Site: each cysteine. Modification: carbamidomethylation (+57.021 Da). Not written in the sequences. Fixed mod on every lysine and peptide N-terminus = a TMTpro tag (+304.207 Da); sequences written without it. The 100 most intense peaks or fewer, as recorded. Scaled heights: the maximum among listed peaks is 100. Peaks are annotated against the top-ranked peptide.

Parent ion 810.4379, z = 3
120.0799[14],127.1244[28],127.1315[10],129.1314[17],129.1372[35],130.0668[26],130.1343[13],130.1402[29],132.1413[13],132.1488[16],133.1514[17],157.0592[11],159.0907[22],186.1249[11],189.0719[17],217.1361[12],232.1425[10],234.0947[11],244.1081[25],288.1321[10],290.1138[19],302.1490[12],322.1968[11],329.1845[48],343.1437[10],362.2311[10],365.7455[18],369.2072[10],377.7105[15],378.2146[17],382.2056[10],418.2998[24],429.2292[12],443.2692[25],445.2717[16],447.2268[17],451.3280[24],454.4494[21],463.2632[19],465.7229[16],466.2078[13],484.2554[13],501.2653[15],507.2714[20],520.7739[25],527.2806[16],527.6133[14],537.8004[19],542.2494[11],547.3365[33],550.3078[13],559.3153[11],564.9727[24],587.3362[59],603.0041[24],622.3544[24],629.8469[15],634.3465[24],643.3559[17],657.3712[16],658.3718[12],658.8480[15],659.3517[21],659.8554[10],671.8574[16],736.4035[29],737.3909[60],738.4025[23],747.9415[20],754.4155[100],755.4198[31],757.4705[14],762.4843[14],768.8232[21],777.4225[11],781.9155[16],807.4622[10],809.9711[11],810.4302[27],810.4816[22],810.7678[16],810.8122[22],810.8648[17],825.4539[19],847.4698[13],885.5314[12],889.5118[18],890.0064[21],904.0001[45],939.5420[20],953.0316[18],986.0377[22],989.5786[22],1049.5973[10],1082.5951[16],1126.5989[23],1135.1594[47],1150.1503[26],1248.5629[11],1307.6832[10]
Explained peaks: 754.4155 y7, 737.3909 y7-NH3, 329.1845 y6++, 129.1372 reporter ion, 547.3365 b2, 755.4198 y7 isotope, 130.1402 reporter ion, 736.4035 y7-H2O, 127.1244 reporter ion, 810.4302 p+++, 418.2998 b1, 1126.5989 y11, 159.0907 Imm-W, 825.4539 y8, 447.2268 y4, 133.1514 reporter ion, 129.1314 reporter ion, 132.1488 reporter ion, 810.7678 p+++ isotope, 657.3712 y6, 377.7105 y7++, 757.4705 b4, 130.1343 reporter ion, 132.1413 reporter ion, 658.3718 y6 isotope, 885.5314 b5, 302.1490 internal-GML, 382.2056 internal-PLGN, 127.1315 reporter ion
Call: LEPLQMTWGMLAPPLGNTR
Conf.: 99%
Formula: C103[13C]7H178N26[15N]2O29S2
Monoisotopic mass: 2428.2931 Da
Bond coverage: 9 of 18
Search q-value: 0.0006
Protein match: Serine/threonine-protein phosphatase 6 regulatory subunit 1 (PPP6R1, Q9UPN7)
Protein positions: 337-355
Precursor neutral mass: 2428.292 Da
Stretches of unproven order: P3-L4, M6-W8, G9-L11, P14-L15, G16-R19

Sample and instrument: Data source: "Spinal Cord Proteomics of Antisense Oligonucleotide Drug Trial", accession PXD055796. In terms of species, the sample is from Homo sapiens. Sample conditions: run type: fraction series; material: spinal cord tissue; extract: high-pH reversed-phase peptide fraction; fraction: 43. The peptides result from digestion with trypsin. Acquired on Orbitrap Astral with HCD.